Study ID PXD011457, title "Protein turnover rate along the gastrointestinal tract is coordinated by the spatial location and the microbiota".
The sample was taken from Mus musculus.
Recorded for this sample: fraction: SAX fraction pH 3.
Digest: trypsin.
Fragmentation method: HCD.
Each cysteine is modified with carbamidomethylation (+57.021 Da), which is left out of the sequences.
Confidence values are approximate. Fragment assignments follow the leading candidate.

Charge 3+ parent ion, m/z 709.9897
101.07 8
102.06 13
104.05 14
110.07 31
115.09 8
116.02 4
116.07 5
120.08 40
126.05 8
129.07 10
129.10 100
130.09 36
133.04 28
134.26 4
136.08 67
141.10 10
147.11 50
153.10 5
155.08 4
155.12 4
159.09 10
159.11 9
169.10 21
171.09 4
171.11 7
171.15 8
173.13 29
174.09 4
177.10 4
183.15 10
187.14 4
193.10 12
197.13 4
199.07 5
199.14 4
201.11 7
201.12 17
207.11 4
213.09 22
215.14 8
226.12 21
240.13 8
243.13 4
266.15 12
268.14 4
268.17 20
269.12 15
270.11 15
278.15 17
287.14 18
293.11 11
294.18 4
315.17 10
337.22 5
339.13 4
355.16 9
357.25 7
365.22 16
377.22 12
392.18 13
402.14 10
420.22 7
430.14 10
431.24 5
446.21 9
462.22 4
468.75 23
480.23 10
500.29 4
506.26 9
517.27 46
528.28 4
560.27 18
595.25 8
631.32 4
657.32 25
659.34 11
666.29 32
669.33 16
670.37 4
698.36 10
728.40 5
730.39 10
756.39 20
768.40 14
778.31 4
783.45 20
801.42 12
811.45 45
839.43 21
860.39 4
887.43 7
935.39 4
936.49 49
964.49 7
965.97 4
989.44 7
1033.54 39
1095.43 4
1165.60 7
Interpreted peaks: y1 = 147.11, y2 = 278.15, y3 = 377.22, y4 = 506.26, y5 = 669.33, y6 = 768.40, y7 = 839.43, y8 = 936.49, y8^2 = 468.75, y9 = 1033.54, y9^2 = 517.27, b4 = 480.23, b5 = 595.25, b6 = 666.29, b9 = 935.39, b10 = 1095.43, y1-18 = 129.10, y1-17 = 130.09, b4-18 = 462.22, a2 = 193.10, int PPA = 266.15, int PAV = 268.17, int PDG = 270.11, int PPAV = 365.22, int VYE = 392.18, int PDGC = 430.14, int KMDA = 446.21, int PPAVY = 528.28, int PAVYE = 560.27, int PPAVYE = 657.32, int PAVYEV = 659.34, E immonium = 102.06, M immonium = 104.05, C(cam) immonium = 133.04, Y immonium = 136.08
Top candidate: GYKMDAPDGCPPAVYEVMK
Reliability: 99%
Modifications: only the fixed ones; Monoisotopic mass: 2126.9475 Da; Share of listed intensity explained: 55%; Bond coverage: 13 of 18; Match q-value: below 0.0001; From protein: Tyrosine-protein kinase CSK (Csk, P41241); Protein positions: 402-420; Protein's organism: Mus musculus; Order taken from the database: G1-M4, P7-G9